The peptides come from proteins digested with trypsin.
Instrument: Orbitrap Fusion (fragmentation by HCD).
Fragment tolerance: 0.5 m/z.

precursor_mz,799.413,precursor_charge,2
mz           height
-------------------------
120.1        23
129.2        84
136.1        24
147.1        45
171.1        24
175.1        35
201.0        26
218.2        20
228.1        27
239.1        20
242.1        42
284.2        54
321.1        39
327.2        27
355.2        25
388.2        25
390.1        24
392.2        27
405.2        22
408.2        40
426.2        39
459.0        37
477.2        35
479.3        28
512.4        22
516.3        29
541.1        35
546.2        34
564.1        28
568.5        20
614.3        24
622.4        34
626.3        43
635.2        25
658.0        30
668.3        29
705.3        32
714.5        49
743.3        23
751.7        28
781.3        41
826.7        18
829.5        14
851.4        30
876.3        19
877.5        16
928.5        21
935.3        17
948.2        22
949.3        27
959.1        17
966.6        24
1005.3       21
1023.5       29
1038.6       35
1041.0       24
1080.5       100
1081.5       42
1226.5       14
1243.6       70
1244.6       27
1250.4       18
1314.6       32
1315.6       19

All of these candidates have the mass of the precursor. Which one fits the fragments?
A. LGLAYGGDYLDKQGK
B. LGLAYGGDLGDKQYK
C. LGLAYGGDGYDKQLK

C, LGLAYGGDGYDKQLK. Matched fragment ions of the b and y series: 17 for A, 17 for B and 19 for C.

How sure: 0.99
What each peak is: 129.2 -> y1-H2O | 136.1 -> immonium Y | 147.1 -> y1 | 171.1 -> b2 | 242.1 -> y2-H2O | 284.2 -> b3 | 327.2 -> a4 | 355.2 -> b4 | 388.2 -> y3 | 426.2 -> y7++ | 512.4 -> y9++ | 516.3 -> y4 | 541.1 -> y10++ | 614.3 -> b7-H2O or y5-NH3 | 622.4 -> y11++ | 658.0 -> y12++ | 714.5 -> y13++ | 743.3 -> y14++ | 851.4 -> y7 | 966.6 -> y8 | 1023.5 -> y9 | 1080.5 -> y10 | 1081.5 -> y10 iso1 | 1243.6 -> y11 | 1244.6 -> y11 iso1 | 1314.6 -> y12 | 1315.6 -> y12 iso1